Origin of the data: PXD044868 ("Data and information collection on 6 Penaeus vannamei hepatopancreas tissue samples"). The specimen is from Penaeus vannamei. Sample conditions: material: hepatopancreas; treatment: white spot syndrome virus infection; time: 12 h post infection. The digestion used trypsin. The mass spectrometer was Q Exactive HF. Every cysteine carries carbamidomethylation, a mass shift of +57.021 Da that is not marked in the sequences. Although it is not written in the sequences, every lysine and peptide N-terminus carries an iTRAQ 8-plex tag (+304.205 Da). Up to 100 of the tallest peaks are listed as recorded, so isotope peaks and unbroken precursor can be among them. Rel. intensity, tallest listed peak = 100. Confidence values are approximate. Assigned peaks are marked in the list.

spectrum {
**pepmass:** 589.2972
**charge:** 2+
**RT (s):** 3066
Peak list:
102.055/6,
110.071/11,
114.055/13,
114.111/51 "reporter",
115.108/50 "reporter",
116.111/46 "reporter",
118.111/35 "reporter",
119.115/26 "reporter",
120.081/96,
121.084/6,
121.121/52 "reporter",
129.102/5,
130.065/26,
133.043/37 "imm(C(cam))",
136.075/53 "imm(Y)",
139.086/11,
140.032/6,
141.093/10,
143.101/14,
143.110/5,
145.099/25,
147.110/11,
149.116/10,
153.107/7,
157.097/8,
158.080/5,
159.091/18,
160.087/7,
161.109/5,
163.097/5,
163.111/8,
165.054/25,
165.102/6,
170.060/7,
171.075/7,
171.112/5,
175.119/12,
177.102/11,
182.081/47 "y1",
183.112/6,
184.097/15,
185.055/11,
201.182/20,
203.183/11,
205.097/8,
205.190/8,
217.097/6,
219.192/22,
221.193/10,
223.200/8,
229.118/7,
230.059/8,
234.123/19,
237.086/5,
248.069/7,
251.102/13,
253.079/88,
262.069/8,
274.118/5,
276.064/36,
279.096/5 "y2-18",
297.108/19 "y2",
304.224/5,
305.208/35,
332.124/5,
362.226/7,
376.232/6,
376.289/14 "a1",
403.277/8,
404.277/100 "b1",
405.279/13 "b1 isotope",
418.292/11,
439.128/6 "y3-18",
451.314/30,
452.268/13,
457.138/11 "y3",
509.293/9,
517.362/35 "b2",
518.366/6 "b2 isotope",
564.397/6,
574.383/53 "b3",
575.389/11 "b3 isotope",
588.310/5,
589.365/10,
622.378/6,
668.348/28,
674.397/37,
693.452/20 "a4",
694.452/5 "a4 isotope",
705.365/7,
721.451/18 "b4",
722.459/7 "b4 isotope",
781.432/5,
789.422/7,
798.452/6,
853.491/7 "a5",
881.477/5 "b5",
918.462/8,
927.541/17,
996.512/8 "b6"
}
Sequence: VLGFCDY (prob. 0.98)
PTMs: only the fixed ones | Monoisotopic mass: 1176.5792 Da | Bond coverage: 6 of 6 | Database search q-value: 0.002 | Termini: one end was not made by the enzyme